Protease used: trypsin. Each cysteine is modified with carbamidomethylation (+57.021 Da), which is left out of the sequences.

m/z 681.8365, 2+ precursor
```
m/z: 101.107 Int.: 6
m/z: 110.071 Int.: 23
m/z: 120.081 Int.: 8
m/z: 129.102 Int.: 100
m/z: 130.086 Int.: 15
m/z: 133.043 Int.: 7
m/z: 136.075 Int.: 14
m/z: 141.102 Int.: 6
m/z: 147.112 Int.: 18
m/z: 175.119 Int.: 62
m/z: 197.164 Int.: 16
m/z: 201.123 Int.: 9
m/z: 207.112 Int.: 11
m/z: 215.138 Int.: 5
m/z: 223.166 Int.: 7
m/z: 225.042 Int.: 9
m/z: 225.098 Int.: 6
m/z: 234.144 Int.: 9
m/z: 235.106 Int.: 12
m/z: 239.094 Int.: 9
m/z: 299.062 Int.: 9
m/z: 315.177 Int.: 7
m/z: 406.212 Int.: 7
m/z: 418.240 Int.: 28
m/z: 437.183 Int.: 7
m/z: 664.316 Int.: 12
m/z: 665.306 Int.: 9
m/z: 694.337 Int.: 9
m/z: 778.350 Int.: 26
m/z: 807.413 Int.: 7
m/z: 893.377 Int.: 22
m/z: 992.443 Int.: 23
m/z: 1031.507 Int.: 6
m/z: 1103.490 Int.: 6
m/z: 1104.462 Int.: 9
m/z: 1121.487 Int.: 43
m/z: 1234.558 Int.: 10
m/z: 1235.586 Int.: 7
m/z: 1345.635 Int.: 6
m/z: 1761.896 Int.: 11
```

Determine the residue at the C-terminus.
That is arginine (R).

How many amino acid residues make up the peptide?
It has 11 residues.

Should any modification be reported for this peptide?
No modifications to list.

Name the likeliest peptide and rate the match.
KIEVDNMDKDR (0.99)

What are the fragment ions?
a1 = 101.107; y1 = 175.119; y3 = 418.240; y6 = 778.350; y7 = 893.377; y8 = 992.443; y9-NH3 = 1104.462; y9 = 1121.487

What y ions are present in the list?
y1, y3, y6, y7, y8 and y9.

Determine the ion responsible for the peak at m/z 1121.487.
m/z 1121.487 represents y9, namely the last 9 residues (EVDNMDKDR), charge 1+.

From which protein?
TPM domain-containing protein (G4VT07), residues 107 to 117 (other genes whose proteins hold it: 1).